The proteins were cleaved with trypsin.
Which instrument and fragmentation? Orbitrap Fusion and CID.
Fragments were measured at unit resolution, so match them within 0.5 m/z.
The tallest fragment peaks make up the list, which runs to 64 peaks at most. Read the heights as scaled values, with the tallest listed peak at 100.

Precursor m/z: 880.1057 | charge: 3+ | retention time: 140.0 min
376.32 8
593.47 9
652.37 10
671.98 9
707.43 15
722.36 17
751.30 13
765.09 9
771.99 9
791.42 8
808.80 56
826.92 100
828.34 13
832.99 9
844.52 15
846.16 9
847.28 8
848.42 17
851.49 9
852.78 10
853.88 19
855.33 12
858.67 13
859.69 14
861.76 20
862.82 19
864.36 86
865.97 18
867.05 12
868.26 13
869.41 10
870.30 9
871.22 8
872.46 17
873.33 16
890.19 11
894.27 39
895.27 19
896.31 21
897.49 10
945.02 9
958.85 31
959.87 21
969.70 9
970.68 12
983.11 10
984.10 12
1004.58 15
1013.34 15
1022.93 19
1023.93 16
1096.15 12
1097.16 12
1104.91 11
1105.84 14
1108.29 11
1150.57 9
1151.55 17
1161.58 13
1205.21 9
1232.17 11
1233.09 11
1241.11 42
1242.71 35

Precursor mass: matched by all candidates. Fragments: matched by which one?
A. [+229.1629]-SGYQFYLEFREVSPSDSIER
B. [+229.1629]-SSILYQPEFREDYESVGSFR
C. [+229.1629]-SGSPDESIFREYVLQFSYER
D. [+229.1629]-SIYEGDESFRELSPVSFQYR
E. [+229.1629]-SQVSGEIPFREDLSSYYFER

D, [+229.1629]-SIYEGDESFRELSPVSFQYR. Series b and y, matched ions: 3 for A, 6 for B, 4 for C, 20 for D and 8 for E.

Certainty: near certain, 99%
Peaks accounted for: 593.47 b3, 707.43 b10^2, 722.36 b4, 765.09 y12^2, 771.99 b11^2, 808.80 y13^2, 828.34 b12^2, 894.27 b6, 895.27 b6+i, 896.31 y7, 897.49 y7+i, 958.85 y16^2, 1013.34 b16^2, 1104.91 y18^2, 1161.58 y19^2